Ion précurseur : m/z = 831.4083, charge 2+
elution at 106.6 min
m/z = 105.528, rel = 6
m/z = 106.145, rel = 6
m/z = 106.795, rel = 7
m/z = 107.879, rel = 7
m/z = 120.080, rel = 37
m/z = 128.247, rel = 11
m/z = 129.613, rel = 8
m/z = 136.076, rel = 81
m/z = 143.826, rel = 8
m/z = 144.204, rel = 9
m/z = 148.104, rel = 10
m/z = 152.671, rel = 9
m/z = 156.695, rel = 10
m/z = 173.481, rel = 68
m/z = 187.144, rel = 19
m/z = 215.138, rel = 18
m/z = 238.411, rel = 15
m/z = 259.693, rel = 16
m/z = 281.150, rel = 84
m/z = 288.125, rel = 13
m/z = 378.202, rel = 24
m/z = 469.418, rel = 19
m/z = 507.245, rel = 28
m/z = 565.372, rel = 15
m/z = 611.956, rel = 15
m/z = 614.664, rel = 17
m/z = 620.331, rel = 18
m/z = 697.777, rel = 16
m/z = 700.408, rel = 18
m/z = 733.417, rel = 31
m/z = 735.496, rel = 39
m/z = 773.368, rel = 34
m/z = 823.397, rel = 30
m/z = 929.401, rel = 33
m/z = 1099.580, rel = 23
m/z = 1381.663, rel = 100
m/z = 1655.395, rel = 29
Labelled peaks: y_2 +YV (281.150); y_8 (929.401); b_2 +TI (215.138); b_3 +Y (378.202); b_4 +E (507.245); b_5 +I (620.331); b_6 +I (733.417); b_12 (1381.663); a_2 (187.144); F immonium (120.080); Y immonium (136.076)
Match: TIYEIIDNSQGFYV (prob. 90%)
Calculated mass: 1660.7985 Da; Mass error: +2.2 ppm; Share of listed intensity explained: 51%; Bond coverage: 6 of 13; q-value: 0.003; Organism: Homo sapiens

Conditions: The sample derives from Homo sapiens. Conditions of this sample: run type: fraction series; strain: SK-N-MC expressing HLA-A*02:01; material: cells; health: Ewing sarcoma; treatment: untreated; extract: HLA class I peptides (bb7.2 immunoprecipitation); fraction: 7. Measurement was carried out with no protease digestion. Note that the instrument was Orbitrap Fusion.